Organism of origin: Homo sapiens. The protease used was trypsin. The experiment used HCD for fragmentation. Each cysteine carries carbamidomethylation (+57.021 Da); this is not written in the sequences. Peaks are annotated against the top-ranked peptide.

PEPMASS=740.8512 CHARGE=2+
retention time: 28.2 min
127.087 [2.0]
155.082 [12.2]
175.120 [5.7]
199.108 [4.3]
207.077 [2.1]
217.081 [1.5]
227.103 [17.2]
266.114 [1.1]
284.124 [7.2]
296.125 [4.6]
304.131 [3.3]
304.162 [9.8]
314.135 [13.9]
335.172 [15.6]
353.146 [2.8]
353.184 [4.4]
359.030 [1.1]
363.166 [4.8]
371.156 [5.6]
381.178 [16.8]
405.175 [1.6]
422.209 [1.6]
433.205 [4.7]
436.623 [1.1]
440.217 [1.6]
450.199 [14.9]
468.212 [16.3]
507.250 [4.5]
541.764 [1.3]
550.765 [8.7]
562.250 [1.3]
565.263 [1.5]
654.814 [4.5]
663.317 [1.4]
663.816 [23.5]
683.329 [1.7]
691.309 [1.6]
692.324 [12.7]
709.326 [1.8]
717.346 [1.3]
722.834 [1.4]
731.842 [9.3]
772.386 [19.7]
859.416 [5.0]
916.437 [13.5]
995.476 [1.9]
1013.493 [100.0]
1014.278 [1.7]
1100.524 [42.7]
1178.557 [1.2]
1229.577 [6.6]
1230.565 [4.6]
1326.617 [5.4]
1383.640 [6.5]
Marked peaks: 175.120 = y1 +R, 304.162 = y2 +E, 433.205 = y3 +E, 562.250 = y4 +E, 772.386 = y6 +PL, 859.416 = y7 +S, 916.437 = y8 +G, 1013.493 = y9 +P, 507.250 = y9(2+), 1100.524 = y10 +S, 550.765 = y10(2+), 1229.577 = y11 +Q(+0.98), 1326.617 = y12 +P, 663.816 = y12(2+), 1383.640 = y13 +G, 692.324 = y13(2+), 155.082 = b2 +PG, 381.178 = b4 +PQ(+0.98), 468.212 = b5 +S, 565.263 = b6 +P, 995.476 = y9-H2O, 541.764 = y10-H2O(2+), 654.814 = y12-H2O(2+), 363.166 = b4-H2O, 450.199 = b5-H2O, 691.309 = b8-H2O, 127.087 = a2, 353.184 = a4, 440.217 = a5, 731.842 = precursor-H2O(2+), 199.108 = int. PQ(+0.98)-CO, 217.081 = int. Q(+0.98)S, 227.103 = int. PQ(+0.98), 284.124 = int. GPQ(+0.98), 296.125 = int. PQ(+0.98)S-H2O, 314.135 = int. PQ(+0.98)S, 371.156 = int. GPQ(+0.98)S
Assignment: PGPQ(+0.98)SPGSPLEEER - firm, 99%
Modifications: deamidation on Q4
Calculated monoisotopic mass: 1479.6842 Da
Mass error: +2.5 ppm
Neutral mass: 1479.688 Da
Residues the ladder does not order: P9-L10